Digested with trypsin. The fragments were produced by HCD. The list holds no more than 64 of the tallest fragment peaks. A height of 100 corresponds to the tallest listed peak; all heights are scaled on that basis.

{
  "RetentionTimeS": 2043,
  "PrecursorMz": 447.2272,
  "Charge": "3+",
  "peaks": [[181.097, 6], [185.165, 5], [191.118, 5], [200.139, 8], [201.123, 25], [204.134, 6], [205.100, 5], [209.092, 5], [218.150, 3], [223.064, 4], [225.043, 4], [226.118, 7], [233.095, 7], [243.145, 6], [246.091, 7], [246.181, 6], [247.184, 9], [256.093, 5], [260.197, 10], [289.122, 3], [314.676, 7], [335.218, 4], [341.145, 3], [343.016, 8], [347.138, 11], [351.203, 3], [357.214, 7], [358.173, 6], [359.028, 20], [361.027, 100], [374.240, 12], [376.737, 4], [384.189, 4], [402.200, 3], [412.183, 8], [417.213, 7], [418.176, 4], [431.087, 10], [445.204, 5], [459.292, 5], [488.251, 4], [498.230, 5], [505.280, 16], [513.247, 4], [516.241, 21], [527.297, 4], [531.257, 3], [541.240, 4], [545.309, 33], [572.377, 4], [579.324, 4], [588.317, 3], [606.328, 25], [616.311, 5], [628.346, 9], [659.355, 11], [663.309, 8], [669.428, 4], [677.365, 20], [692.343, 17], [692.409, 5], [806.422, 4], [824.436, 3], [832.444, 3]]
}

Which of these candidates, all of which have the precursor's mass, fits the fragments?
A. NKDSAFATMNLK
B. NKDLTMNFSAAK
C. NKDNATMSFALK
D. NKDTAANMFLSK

Which one? A, NKDSAFATMNLK. Matches among the b and y ions: 11 for A, 3 for B, 3 for C and 2 for D.

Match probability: 99%
Ions assigned:
- y2, 260.20
- y3, 374.24
- y4, 505.28
- y5, 606.33
- y6, 677.37
- y7, 824.44
- b2, 243.15
- b3, 358.17
- b4, 445.20
- b5, 516.24
- b6, 663.31
- y3-NH3, 357.21
- y4-NH3, 488.25
- y5-H2O, 588.32
- y6-H2O, 659.36
- y7-H2O, 806.42
- b2-NH3, 226.12
- b3-NH3, 341.15
- b5-H2O, 498.23
- int TMN, 347.14
- int KDSA, 402.20
- int ATMN, 418.18